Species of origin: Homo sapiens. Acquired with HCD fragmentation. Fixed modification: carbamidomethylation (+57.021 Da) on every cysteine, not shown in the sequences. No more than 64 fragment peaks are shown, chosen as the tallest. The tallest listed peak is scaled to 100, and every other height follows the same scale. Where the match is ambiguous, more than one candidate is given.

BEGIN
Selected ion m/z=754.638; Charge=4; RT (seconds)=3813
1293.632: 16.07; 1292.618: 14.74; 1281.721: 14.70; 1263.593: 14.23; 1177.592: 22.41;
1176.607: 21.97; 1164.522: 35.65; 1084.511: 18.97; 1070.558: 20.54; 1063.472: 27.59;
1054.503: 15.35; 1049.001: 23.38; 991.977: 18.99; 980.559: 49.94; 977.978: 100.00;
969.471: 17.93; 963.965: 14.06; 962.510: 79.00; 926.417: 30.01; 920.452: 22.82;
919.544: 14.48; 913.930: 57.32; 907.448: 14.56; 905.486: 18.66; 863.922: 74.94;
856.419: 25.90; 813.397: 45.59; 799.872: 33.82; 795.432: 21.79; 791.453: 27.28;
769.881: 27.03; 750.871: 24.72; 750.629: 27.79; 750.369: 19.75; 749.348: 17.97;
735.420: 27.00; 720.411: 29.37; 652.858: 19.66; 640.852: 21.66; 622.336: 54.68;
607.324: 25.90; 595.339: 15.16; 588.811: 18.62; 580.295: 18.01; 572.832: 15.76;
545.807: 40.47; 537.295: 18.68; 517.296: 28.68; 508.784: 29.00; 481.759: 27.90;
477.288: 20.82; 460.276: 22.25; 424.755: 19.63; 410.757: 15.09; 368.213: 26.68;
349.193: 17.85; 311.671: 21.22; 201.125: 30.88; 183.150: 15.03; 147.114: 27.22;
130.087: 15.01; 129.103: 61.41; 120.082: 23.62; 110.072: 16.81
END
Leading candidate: KVQEHLLANGVDLTSFVTHFEWDMAK
P(correct): 0.99
PTMs: none
Formula: C137H207N35O40S
Matched intensity: 48%
Cleavages seen: 16 of 25
Protein match: V-type proton ATPase subunit C 2 (ATP6V1C2, Q8NEY4)
Protein positions: 85-110
Organism: Homo sapiens
Peak labels: 129.103 [y1-18] | 913.930 [y15(2+)] | 622.336 [b5] | 545.807 [b10(2+)] | 1164.522 [y9] | 799.872 [y13(2+)] | 201.125 [y2-17] | 926.417 [y7] | 508.784 [b9-17(2+)] | 517.296 [b9(2+)] | 1063.472 [y8] | 147.114 [y1] | 735.420 [b6] | 368.213 [b6(2+)] | 856.419 [y14(2+)] | 120.082 [imm(F)] | 1049.001 [y18(2+)] | 460.276 [b8(2+)] | 311.671 [b5(2+)] | 652.858 [b12(2+)] | 424.755 [b7(2+)] | 991.977 [y17(2+)] | 1084.511 [y19(2+)] | 537.295 [b10-17(2+)] | 749.348 [y12(2+)] | 349.193 [y3] | 110.072 [imm(H)] | 595.339 [b11(2+)] | 130.087 [y1-17] | 919.544 [b8] | 1263.593 [y10]